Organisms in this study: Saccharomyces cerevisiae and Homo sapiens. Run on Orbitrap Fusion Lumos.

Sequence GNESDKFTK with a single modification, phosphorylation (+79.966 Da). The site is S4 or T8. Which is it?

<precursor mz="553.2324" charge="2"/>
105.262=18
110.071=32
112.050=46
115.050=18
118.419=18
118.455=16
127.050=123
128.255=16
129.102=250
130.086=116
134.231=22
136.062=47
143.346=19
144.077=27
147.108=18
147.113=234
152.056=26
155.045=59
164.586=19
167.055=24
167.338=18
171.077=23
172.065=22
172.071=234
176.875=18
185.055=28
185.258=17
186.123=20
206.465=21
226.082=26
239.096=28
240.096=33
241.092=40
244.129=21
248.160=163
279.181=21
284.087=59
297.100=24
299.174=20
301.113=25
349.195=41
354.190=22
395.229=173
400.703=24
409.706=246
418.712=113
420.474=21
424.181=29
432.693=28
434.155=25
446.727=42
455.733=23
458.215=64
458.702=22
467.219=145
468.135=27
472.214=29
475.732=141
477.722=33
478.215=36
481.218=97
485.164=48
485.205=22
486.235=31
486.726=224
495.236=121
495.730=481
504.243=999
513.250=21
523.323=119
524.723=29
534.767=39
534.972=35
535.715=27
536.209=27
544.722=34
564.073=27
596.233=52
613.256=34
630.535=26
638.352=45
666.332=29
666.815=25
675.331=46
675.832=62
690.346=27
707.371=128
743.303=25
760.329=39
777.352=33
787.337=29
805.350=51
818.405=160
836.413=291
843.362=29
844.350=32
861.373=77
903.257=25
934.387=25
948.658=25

A modification at S4 accounts for y2 at 248.160, y3 at 395.229 and y4 at 523.323, whereas one at T8 does not. The modification resides on S4; written in full, GNES[Phospho]DKFTK.

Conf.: 99%
Labelled peaks: {"147.113": "y1", "248.160": "y2", "395.229": "y3", "523.323": "y4", "638.352": "y5", "805.350": "y6", "934.387": "y7", "524.723": "y8^2", "172.071": "b2", "301.113": "b3", "129.102": "y1-18", "130.086": "y1-17", "707.371": "y6-98", "787.337": "y6-18", "354.190": "y6-98^2", "836.413": "y7-98", "418.712": "y7-98^2", "475.732": "y8-98^2", "155.045": "b2-17", "284.087": "b3-17", "485.164": "b5-98", "613.256": "b6-98", "760.329": "b7-98", "861.373": "b8-98", "144.077": "a2", "504.243": "precursor-98^2", "544.722": "precursor-17^2", "244.129": "int(DK)"}